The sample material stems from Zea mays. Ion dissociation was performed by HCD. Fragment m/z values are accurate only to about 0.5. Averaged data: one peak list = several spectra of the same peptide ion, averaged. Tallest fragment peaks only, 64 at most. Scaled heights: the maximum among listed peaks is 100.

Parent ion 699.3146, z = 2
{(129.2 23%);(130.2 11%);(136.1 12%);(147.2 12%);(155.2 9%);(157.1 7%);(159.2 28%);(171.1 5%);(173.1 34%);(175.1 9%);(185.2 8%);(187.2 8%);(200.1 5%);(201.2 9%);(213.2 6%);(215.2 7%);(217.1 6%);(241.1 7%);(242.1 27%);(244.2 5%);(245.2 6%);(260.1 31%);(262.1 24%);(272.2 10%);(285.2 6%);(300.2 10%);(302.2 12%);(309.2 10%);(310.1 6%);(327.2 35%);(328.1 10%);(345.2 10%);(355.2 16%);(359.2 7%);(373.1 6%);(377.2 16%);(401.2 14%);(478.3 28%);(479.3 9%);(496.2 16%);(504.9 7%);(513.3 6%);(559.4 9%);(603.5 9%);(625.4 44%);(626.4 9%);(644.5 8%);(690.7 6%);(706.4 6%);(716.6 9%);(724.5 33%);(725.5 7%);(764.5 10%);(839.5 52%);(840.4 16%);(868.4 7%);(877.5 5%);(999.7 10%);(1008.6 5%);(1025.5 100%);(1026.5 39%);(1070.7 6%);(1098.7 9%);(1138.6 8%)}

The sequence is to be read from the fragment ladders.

The precursor at m/z 699.3146 with charge 2+ has a neutral mass of 1396.615 Da.

For the y series, read from the C-terminus and start from water plus a proton (19.018):
y1 147.2: +128.2 = K/Q
y2 262.1: +114.9 = D
y3 377.2: +115.1 = D
y4 478.3: +101.1 = T
y5 625.4: +147.1 = F
y6 724.5: +99.1 = V
y7 839.5: +115.0 = D
y8 1025.5: +186.0 = W
y9 1138.6: +113.1 = L/I
From the last y ion to the intact peptide (MH+): 259.0 = maybe C + R, or K/Q + M; order not shown

Series: b; read from: N-terminus; start: a proton (1.007):
b2 173.1: +172.1 = maybe A + T, or D + G; order not shown
b3 260.1: +87.0 = S
b4 373.1: +113.0 = L/I
b5 559.4: +186.3 = W

Putting the steps together: {172.1}SLWDVFTDD(K/Q). This is not a full sequence. Mass does not tell L from I, so L stands for either.

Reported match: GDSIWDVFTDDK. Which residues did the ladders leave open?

GD accounts for the 172.1 gap (calc. 172.048).
Whole peptide: calculated 1396.615 Da, measured 1396.615.

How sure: confident
Fragment annotation: y1-H2O+ at 129.2 | y1+ at 147.2 | b2-H2O+ at 155.2 | imm(W) at 159.2 | b2+ at 173.1 | b3-H2O+ at 242.1 | y2-H2O+ at 244.2 | y2-NH3+ at 245.2 | b3+ at 260.1 | y2+ at 262.1 | a4+ at 345.2 | b4-H2O+ at 355.2 | y3-H2O+ at 359.2 | b4+ at 373.1 | y3+ at 377.2 | y4+ at 478.3 | y4+ 13C at 479.3 | y8++ at 513.3 | b5+ at 559.4 | y5+ at 625.4 | y5+ 13C at 626.4 | y6-H2O+ at 706.4 | y6+ at 724.5 | y6+ 13C at 725.5 | y7+ at 839.5 | y7+ 13C at 840.4 | y8-NH3+ at 1008.6 | y8+ at 1025.5 | y8+ 13C at 1026.5 | y9+ at 1138.6